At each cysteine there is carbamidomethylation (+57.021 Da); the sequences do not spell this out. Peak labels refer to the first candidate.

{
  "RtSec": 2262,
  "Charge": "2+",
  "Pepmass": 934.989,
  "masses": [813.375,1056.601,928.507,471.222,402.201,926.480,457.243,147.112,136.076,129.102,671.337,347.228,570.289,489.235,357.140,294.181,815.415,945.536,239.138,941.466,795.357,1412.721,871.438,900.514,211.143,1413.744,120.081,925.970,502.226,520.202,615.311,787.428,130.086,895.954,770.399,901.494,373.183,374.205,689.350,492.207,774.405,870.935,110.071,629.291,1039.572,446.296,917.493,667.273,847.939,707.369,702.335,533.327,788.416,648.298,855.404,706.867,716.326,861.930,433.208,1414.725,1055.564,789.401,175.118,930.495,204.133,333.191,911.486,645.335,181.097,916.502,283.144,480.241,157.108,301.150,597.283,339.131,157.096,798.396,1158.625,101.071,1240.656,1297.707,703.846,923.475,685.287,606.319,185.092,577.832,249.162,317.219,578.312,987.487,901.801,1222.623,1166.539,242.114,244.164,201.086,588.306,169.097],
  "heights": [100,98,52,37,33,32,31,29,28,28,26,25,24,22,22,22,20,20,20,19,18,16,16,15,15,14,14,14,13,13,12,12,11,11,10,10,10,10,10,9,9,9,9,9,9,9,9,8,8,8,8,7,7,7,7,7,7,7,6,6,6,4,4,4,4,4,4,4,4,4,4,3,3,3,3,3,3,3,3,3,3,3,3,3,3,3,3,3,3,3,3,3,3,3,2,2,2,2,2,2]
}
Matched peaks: 147.11 [y1 +K]; 294.18 [y2 +F]; 457.24 [y3 +Y]; 629.29 [y5 +GD]; 716.33 [y6 +S]; 813.38 [y7 +P]; 941.47 [y8 +K]; 373.18 [b3 +RSE]; 502.23 [b4 +E]; 615.31 [b5 +L]; 702.34 [b6 +S]; 815.42 [b7 +L]; 928.51 [b8 +L]; 1056.60 [b9 +K]; 1297.71 [b12 +PSG]; 1412.72 [b13 +D]; 706.87 [b13^2]; 788.42 [b14^2 +Y]; 861.93 [b15^2 +F]; 129.10 [y1-H2O]; 130.09 [y1-NH3]; 795.36 [y7-H2O]; 923.48 [y8-H2O]; 847.94 [y15-H2O^2]; 798.40 [b7-NH3]; 911.49 [b8-NH3]; 1039.57 [b9-NH3]; 787.43 [a7]; 900.51 [a8]; 925.97 [parent-H2O^2]; 926.48 [parent-NH3^2]; 157.10 [internal PS-CO]; 185.09 [internal PS]; 242.11 [internal PSG]; 357.14 [internal PSGD]; 520.20 [internal PSGDY]; 667.27 [internal PSGDYF]; 120.08 [imm F]; 136.08 [imm Y]; 707.37 [b13^2 13C]
Call: RSEELSLLKPSGDYFK - 99%
Mods: none
Theoretical neutral mass: 1867.9680 Da
Explained intensity: 59%
Backbone bonds with an ion: 13 of 15
Source protein: Fermitin family homolog 1 (FERMT1, Q9BQL6)
Protein positions: 132-147
Observed mass: 1867.963 Da
Order taken from the database: R1-E3

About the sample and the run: The material is from Homo sapiens. Note that fragmentation was by HCD.